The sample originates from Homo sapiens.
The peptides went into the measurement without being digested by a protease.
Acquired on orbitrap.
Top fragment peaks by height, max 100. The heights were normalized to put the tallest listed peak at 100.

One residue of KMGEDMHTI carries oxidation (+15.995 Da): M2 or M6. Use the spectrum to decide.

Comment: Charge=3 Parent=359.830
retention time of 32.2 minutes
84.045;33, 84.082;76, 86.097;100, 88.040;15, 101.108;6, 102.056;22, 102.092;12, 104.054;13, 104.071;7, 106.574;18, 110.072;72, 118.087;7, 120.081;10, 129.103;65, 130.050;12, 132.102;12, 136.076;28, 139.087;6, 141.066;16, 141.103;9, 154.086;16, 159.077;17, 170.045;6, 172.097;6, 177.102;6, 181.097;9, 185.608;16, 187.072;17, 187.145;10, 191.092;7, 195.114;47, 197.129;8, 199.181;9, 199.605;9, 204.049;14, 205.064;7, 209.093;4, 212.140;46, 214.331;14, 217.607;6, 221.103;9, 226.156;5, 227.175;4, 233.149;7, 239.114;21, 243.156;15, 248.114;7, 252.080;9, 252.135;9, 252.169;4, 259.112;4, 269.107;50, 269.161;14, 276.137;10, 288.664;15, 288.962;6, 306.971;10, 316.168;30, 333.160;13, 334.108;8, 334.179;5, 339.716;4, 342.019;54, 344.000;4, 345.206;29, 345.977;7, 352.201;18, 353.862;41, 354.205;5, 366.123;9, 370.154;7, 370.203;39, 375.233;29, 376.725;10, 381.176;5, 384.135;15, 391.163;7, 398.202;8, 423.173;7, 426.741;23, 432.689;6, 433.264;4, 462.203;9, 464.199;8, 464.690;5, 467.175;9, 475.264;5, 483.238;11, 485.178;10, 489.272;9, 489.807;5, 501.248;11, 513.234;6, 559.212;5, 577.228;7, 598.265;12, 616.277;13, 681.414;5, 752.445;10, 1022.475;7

Site: M2. Peptide: KM[+15.9949]GEDMHTI. There is a fit between b3 at 333.160, y4 at 501.248 and y5 at 616.277 and M2, and none between b3 at 333.160, y4 at 501.248 and y5 at 616.277 and M6.

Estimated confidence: 99%
Annotated peaks: L/I immonium = 86.097 | K-NH3 immonium = 84.082 | H immonium = 110.072 | b2-CH4SO = 212.140 | E-H2O immonium = 84.045 | E immonium = 102.056 | y3-H2O = 352.201 | y3^2 = 185.608 | internal DMH = 384.135 | D immonium = 88.040 | b3-CH4SO = 269.161 | b3 = 333.160 | M immonium = 104.054 | y5 = 616.277 | y5-H2O = 598.265 | y1 = 132.102 | y4 = 501.248 | y4-H2O = 483.238 | b2 = 276.137 | b4 = 462.203 | internal M[+15.9949]GE = 334.108 | b4-CH4SO = 398.202 | y2 = 233.149 | b7^2 = 423.173 | internal MHT = 370.154 | b5 = 577.228 | a1 = 101.108 | b5-CH4SO = 513.234 | b8-H2O^2 = 464.690 | b5-H2O = 559.212 | b2-NH3 = 259.112